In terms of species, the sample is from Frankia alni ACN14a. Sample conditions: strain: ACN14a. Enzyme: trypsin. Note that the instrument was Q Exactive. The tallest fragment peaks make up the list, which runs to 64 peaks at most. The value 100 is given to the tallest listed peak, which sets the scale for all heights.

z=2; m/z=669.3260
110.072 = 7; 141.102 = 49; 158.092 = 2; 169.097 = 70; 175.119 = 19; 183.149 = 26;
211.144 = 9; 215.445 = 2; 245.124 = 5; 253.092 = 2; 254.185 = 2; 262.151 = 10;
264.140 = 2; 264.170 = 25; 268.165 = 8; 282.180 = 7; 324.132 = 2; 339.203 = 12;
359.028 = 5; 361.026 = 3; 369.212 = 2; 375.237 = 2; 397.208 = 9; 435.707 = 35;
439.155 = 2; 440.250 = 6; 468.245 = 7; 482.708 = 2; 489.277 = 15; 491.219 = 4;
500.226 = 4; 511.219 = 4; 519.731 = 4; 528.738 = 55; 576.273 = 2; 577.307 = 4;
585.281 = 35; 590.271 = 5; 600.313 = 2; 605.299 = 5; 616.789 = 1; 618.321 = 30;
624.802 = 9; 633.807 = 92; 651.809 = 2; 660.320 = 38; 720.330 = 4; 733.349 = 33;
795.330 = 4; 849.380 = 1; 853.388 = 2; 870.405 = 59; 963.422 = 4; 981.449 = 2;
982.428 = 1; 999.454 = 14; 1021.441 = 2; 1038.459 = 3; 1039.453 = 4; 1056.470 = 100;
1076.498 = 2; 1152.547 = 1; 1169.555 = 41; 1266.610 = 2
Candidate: APIGEHDENISR
ID confidence: 0.99
Competing matches: nothing close
PTMs: none
Formula: C55H88N18O21
Theoretical neutral mass: 1336.6371 Da
Precursor error: +0.2 ppm
Explained intensity: 96%
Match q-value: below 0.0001
Taxon: Frankia alni
Residues the ladder does not order: none
Peaks accounted for: 110.072 [immonium H], 141.102 [a2], 158.092 [y1-NH3], 169.097 [b2], 175.119 [y1], 183.149 [internal PI-CO], 211.144 [internal PI], 245.124 [y2-NH3], 253.092 [internal HD], 254.185 [a3], 262.151 [y2], 264.170 [b3-H2O], 268.165 [internal PIG], 282.180 [b3], 324.132 [internal GEH], 339.203 [b4], 375.237 [y3], 397.208 [internal PIGE], 435.707 [y7^2], 439.155 [internal GEHD], 440.250 [a5], 468.245 [b5], 489.277 [y4], 491.219 [y8-H2O^2], 500.226 [y8^2], 519.731 [y9-H2O^2], 528.738 [y9^2], 576.273 [y10-H2O^2], 577.307 [a6], 585.281 [y10^2], 600.313 [y5-H2O], 605.299 [b6], 618.321 [y5], 624.802 [y11-H2O^2], 633.807 [y11^2], 660.320 [precursor-H2O^2], 720.330 [b7], 733.349 [y6], 849.380 [b8], 870.405 [y7], 963.422 [b9], 982.428 [y8-NH3], 999.454 [y8], 1038.459 [y9-H2O], 1039.453 [y9-H2O isotope], 1056.470 [y9], 1076.498 [b10], 1169.555 [y10], 1266.610 [y11]